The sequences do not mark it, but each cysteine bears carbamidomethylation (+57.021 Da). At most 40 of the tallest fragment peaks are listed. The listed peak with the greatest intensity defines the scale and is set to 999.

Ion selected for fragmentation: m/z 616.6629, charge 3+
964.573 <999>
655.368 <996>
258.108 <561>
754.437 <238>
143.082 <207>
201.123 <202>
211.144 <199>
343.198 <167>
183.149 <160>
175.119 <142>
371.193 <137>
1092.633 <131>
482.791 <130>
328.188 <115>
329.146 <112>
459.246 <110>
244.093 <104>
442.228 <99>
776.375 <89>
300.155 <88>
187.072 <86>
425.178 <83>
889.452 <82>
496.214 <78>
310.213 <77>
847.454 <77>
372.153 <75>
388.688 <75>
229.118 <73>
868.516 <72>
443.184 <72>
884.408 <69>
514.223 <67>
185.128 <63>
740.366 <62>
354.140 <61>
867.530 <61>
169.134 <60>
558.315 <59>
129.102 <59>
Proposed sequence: AADIAAGGEGAPIVPVFHR
Confidence in the match: high, 99%
Chemical formula: C83H130N24O24
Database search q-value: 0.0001
Order taken from the database: A6-E9, G10-A11, P12-I13, F17-H18
Interpreted peaks:
964.573 <999> <y8>
655.368 <996> <y5>
258.108 <561> <b3>
754.437 <238> <y6>
143.082 <207> <b2>
201.123 <202> <int(DI-CO)>
211.144 <199> <int(PI)>
343.198 <167> <a4>
183.149 <160> <int(PI-CO)>
175.119 <142> <y1>
371.193 <137> <b4>
1092.633 <131> <y10>
482.791 <130> <y8(2+)>
328.188 <115> <y5(2+)>
329.146 <112> <unknown>
459.246 <110> <y3>
244.093 <104> <int(GGE)>
442.228 <99> <b5>
776.375 <89> <unknown>
300.155 <88> <int(ADI)>
187.072 <86> <int(AD)>
425.178 <83> <unknown>
889.452 <82> <unknown>
496.214 <78> <unknown>
310.213 <77> <int(PIV)>
847.454 <77> <unknown>
372.153 <75> <unknown>
388.688 <75> <unknown>
229.118 <73> <int(DI)>
868.516 <72> <unknown>
443.184 <72> <unknown>
884.408 <69> <b11>
514.223 <67> <unknown>
185.128 <63> <int(IA)>
740.366 <62> <unknown>
354.140 <61> <unknown>
867.530 <61> <unknown>
169.134 <60> <unknown>
558.315 <59> <y4>
129.102 <59> <unknown>

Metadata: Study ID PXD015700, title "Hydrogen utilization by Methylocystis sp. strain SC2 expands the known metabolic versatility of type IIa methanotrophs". This sample is of Methylocystis hydrogenophila origin. Sample details: strain: SC2; material: cells. The digestion used trypsin. The spectra were recorded on Q Exactive.